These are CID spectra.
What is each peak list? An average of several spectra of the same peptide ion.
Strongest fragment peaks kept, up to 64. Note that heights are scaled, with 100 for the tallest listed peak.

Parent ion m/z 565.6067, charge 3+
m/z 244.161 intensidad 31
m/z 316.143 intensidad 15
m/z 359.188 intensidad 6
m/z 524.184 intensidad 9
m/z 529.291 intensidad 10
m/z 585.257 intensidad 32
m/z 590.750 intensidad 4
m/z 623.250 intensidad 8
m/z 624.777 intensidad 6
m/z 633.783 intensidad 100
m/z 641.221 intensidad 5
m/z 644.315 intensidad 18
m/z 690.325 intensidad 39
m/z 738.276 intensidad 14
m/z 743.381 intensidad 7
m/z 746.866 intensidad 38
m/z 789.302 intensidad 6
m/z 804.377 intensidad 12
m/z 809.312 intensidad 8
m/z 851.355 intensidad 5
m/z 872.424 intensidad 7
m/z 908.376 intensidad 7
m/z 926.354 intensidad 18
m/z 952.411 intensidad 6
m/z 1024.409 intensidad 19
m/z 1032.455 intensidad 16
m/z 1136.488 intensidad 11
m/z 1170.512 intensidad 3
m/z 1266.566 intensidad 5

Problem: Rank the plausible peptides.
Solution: SDILPHC(+57.02)EVDAVDPK
Probability correct: 99%

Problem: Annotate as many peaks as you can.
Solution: 244.16 = y2, 359.19 = y3, 529.29 = y5, 644.32 = y6, 743.38 = y7, 872.42 = y8, 1032.46 = y9, 585.26 = y10^2+, 1266.57 = y11, 633.78 = y11^2+, 690.33 = y12^2+, 746.87 = y13^2+, 804.38 = y14^2+, 316.14 = b3, 952.41 = b8, 624.78 = y11-18^2+, 524.18 = internal PHC(+57.02)E, 623.25 = internal PHC(+57.02)EV, 738.28 = internal PHC(+57.02)EVD

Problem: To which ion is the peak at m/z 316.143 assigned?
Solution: m/z 316.143 is b3: the first 3 residues (SDI), charge 1+.

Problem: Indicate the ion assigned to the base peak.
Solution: m/z 633.783 is identified as y11^2+, representing the last 11 residues (PHCEVDAVDPK), charge 2+.

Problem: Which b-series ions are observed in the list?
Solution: b3 and b8.

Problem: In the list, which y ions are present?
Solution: y2, y3, y5, y6, y7, y8, y9, y10, y11, y12, y13 and y14.